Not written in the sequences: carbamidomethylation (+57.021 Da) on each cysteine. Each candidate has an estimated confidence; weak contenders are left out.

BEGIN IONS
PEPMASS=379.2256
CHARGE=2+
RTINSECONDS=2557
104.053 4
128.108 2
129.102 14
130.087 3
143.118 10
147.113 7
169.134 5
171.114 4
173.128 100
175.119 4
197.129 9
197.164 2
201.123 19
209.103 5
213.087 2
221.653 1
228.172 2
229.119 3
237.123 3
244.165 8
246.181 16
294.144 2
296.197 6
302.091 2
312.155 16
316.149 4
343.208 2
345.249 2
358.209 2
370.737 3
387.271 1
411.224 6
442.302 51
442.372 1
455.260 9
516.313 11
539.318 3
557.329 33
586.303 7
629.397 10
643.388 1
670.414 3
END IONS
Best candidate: SLDPVVK
Confidence in the match: secure
Elemental formula: C34H60N8O11 | Intensity explained: 77% | Bonds covered: 6 of 6 | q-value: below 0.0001
Annotation: 129.102 -> y1-H2O, 130.087 -> y1-NH3, 147.113 -> y1, 169.134 -> int. PV-CO, 173.128 -> a2, 197.129 -> int. PV, 201.123 -> b2, 213.087 -> int. DP, 221.653 -> y4²⁺, 228.172 -> y2-H2O, 229.119 -> int. LD, 246.181 -> y2, 296.197 -> int. PVV, 312.155 -> int. DPV, 316.149 -> b3, 345.249 -> y3, 411.224 -> int. DPVV, 442.302 -> y4, 539.318 -> y5-H2O, 557.329 -> y5, 670.414 -> y6

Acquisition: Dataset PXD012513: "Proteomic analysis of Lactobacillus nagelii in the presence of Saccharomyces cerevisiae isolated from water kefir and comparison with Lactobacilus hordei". Protease for the digest: trypsin. MS instrument: Q Exactive HF | fragmentation: HCD.